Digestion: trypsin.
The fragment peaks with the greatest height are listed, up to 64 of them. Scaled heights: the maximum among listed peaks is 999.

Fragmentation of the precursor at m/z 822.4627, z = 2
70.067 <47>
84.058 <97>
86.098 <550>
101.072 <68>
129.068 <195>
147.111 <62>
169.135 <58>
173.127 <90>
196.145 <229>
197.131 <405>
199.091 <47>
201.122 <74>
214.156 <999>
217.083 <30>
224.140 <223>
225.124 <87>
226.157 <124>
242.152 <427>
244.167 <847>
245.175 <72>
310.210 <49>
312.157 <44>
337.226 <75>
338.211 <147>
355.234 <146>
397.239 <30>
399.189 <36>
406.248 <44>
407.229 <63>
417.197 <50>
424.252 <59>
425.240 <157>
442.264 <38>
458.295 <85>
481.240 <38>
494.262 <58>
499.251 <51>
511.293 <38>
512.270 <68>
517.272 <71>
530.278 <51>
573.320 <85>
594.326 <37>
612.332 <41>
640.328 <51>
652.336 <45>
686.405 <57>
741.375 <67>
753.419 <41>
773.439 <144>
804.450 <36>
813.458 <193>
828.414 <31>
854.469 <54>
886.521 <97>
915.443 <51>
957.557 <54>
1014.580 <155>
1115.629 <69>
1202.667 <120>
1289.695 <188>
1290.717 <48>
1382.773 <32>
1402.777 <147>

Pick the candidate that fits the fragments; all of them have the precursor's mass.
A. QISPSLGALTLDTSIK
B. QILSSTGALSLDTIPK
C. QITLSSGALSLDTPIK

B fits best.

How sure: confident, 99%
Assignments: y1 (147.111), y2 (244.167), y4 (458.295), y5 (573.320), y6 (686.405), y7 (773.439), y8 (886.521), y9 (957.557), y10 (1014.580), y11 (1115.629), y12 (1202.667), y13 (1289.695), y14 (1402.777), b2 (242.152), b3 (355.234), b4 (442.264), y2-H2O (226.157), b2-H2O (224.140), b2-NH3 (225.124), b3-H2O (337.226), b3-NH3 (338.211), b4-H2O (424.252), b4-NH3 (425.240), b5-H2O (511.293), b5-NH3 (512.270), b6-H2O (612.332), b8-NH3 (741.375), b9-NH3 (854.469), b14-H2O (1382.773), a1 (101.072), a2 (214.156), precursor-H2O(2+) (813.458), internal GA (129.068), internal LS-CO (173.127), internal LS (201.122), internal DT (217.083), internal SLDT (417.197), imm(P) (70.067), imm(L/I) (86.098), y13 iso1 (1290.717)